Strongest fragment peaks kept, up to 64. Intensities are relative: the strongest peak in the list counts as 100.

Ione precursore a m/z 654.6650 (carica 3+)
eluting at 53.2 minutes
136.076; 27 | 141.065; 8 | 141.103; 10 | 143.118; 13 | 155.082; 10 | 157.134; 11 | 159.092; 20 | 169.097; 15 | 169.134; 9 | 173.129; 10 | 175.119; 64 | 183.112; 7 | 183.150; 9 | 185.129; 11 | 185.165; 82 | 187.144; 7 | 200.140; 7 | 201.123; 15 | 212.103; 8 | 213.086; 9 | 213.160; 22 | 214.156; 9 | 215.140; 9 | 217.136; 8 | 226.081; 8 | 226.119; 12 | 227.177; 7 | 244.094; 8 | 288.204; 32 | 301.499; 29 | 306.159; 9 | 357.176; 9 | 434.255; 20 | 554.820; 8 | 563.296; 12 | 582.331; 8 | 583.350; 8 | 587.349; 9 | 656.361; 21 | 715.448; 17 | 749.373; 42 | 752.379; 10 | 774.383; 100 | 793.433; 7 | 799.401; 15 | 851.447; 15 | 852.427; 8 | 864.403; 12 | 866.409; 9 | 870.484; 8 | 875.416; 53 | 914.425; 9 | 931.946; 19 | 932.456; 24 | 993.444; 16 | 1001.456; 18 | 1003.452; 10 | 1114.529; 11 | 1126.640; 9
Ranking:
1. VLSDVREAVEDWEKMR (99%)
Elemental formula: C84H136N24O28S | Calculated monoisotopic mass: 1960.9677 Da | Precursor error: +2.8 ppm | Intensity explained: 49% | Cleavages seen: 9 of 15 | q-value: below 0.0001 | Protein match: NAD-glutamate dehydrogenase (OGH68_13615, A0ABY6I991) | Taxon: Streptomyces peucetius
Fragment matches: 159.09: imm. W, 173.13: internal LS-CO, 175.12: y1, 183.11: internal LS-H2O, 185.17: a2, 201.12: internal LS, 213.16: b2, 306.16: y2, 434.26: y3, 563.30: y4, 749.37: y5, 774.38: y12++, 864.40: y6, 866.41: y14-H2O++, 875.42: y14++, 993.44: y7

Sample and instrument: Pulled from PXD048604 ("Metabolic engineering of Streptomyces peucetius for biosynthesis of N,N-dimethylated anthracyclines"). Sample source (organism): Streptomyces peucetius subsp. caesius. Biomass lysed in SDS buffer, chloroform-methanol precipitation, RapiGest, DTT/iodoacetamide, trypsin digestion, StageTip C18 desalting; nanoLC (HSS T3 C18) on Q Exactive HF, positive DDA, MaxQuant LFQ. Proteolysis: trypsin. Fragmentation: HCD; instrument: Q Exactive HF.